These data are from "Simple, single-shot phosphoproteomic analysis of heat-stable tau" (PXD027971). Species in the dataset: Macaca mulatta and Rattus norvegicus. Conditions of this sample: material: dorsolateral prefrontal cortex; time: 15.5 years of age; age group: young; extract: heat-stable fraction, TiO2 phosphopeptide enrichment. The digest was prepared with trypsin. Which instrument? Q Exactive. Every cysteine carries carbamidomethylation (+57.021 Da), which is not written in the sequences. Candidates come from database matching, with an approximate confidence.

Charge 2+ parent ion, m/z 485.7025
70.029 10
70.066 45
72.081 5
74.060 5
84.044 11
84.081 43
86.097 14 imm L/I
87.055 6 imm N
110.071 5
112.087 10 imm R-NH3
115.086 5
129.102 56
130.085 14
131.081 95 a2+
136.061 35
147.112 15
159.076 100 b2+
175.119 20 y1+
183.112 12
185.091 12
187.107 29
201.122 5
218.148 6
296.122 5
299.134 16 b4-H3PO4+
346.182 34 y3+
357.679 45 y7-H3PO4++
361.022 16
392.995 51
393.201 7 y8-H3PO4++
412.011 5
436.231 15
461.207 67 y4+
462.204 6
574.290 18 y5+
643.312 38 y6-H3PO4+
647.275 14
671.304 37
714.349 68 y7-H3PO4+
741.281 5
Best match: SAAS(ph)IDGNR (0.99)
Modifications: phosphorylation on S4
Theoretical neutral mass: 969.3917 Da
Mass error: -1.3 ppm
Peptide ends: one end was not made by the enzyme
Residues the ladder does not order: S1-A2, A3-S4, G7-N8